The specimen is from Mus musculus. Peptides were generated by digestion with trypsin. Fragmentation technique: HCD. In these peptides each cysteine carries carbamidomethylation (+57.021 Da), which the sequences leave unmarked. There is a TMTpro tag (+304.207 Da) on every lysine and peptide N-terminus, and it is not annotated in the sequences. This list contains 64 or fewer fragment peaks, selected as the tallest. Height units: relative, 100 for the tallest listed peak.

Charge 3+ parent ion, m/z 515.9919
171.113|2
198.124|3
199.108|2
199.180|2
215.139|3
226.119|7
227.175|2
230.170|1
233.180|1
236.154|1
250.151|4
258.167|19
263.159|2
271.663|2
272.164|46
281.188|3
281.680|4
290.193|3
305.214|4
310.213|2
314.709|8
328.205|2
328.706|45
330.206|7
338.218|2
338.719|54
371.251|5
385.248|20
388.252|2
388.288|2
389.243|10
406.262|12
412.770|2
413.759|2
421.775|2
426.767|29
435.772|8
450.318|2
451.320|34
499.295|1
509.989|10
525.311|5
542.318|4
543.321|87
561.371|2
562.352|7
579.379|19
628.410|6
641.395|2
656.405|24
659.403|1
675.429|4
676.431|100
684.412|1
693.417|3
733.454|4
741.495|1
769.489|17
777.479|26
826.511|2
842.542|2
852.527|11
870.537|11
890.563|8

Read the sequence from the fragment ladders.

A neutral mass of 1544.954 Da follows from the precursor at m/z 515.9919 with charge 3+.

y ions in order from the C-terminus, measured from water plus a proton (19.018):
y1 451.320: +432.302 = K(+304.21)
y2 579.379: +128.059 = Q
y3 676.431: +97.052 = P
y4 777.479: +101.048 = T
y5 890.563: +113.084 = L/I
From the last y ion up to MH+: 655.40 = a stretch of undetermined residues

From a start of one proton (1.007), the b ions read from the N-terminal end:
b1 406.262: +405.255 = T with the terminal +304.21
b2 543.321: +137.059 = H
b3 656.405: +113.084 = L/I
b4 769.489: +113.084 = L/I
b5 870.537: +101.048 = T
What remains between the final b ion and the whole peptide (MH+, less water)? 657.41 = a stretch of undetermined residues

Peptide match THILTPQK; calc. mass 1544.954 Da. Telling L from I takes more than these masses.

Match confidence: 99%
Annotated peaks: 171.113 TP-CO internal, 198.124 PQ-CO internal, 199.108 TP internal, 199.180 IL-CO internal, 215.139 LT internal, 226.119 PQ internal, 227.175 IL internal, 263.159 b2-H2O++, 272.164 b2++, 281.680 y2-NH3++, 290.193 y2++, 305.214 cleaved tag, 328.706 b3++, 330.206 y3-NH3++, 338.719 y3++, 385.248 b4++, 389.243 y4++, 406.262 b1, 426.767 b5-H2O++, 435.772 b5++, 451.320 y1, 509.989 parent-H2O+++, 525.311 b2-H2O, 543.321 b2, 561.371 y2-H2O, 562.352 y2-NH3, 579.379 y2, 628.410 a3, 656.405 b3, 659.403 y3-NH3, 676.431 y3, 741.495 a4, 769.489 b4, 777.479 y4, 842.542 a5, 852.527 b5-H2O, 870.537 b5, 890.563 y5